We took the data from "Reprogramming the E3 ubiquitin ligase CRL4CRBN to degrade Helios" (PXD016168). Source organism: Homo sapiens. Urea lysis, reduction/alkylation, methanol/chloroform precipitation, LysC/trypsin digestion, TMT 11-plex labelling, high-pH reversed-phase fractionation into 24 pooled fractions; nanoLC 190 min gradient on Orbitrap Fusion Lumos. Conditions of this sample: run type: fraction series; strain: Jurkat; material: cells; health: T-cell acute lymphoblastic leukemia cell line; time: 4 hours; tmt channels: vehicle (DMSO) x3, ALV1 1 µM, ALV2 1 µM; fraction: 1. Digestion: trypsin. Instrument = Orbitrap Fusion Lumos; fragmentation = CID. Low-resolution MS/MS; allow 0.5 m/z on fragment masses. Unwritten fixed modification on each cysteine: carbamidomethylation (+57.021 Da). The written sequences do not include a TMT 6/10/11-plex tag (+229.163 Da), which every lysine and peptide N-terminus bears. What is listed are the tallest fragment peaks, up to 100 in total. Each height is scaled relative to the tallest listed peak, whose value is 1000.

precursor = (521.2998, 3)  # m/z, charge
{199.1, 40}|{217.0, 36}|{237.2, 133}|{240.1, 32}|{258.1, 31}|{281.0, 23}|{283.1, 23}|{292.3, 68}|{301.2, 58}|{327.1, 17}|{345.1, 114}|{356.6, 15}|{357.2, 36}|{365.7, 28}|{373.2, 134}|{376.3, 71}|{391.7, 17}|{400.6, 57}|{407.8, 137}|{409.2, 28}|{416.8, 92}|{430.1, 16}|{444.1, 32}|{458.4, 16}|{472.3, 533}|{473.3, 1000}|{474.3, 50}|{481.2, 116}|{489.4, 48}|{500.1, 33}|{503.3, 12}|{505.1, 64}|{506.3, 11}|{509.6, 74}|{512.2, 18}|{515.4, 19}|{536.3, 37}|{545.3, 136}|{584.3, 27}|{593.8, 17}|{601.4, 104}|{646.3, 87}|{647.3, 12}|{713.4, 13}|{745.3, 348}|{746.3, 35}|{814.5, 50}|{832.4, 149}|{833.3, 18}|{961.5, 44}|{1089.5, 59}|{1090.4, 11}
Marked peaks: 376.3 y1, 473.3 y2, 237.2 y2++, 601.4 y3, 301.2 y3++, 365.7 y4++, 409.2 y5++, 646.3 b4, 745.3 b5, 373.2 b5++, 832.4 b6, 416.8 b6++, 961.5 b7, 481.2 b7++, 1089.5 b8, 545.3 b8++, 584.3 y3-NH3, 814.5 b6-H2O, 407.8 b6-H2O++, 472.3 b7-H2O++, 536.3 b8-H2O++, 489.4 a3, 474.3 y2 M+1, 647.3 b4 M+1, 746.3 b5 M+1, 833.3 b6 M+1, 1090.4 b8 M+1
First choice: TVSEVSEQPK
Confidence: 99%
Molecular formula: C62[13C]8H118N14[15N]2O23
Bond coverage: 6 of 9
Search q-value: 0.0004
Neutral mass: 1560.878 Da
Stretches of unproven order: T1-E4